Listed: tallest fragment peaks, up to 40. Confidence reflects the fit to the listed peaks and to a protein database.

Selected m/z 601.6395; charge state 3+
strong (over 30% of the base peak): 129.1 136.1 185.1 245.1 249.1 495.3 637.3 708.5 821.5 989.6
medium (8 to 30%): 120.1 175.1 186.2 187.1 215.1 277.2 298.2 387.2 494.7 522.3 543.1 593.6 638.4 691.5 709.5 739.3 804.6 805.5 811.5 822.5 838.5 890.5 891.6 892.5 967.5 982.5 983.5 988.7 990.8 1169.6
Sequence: KPNAVDNNELADFLSR [0.90]
Modified residues: none
Molecular formula: C77H123N23O27
Calculated monoisotopic mass: 1801.8959 Da
Precursor error: +0.4 ppm
Share of listed intensity explained: 33%
Backbone bonds with an ion: 6 of 15
Observed mass: 1801.897 Da
Stretches of unproven order: K1-N7, N8-E9, F13-S15
Annotated peaks: 120.1: immonium F | 175.1: y1 | 245.1: y2-NH3 | 522.3: y4 | 637.3: y5 | 638.4: y5 isotope | 708.5: y6 | 709.5: y6 isotope | 739.3: b7 | 821.5: y7 | 822.5: y7 isotope | 982.5: b9 | 983.5: b9 isotope

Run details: The sample under study is from Exaiptasia diaphana. The sample: material: host tissue fraction (symbionts removed). The proteins had been digested by trypsin. MS2 spectra: HCD, acquired on Orbitrap Fusion Lumos. The fragment scans are low resolution (about ±0.5 m/z).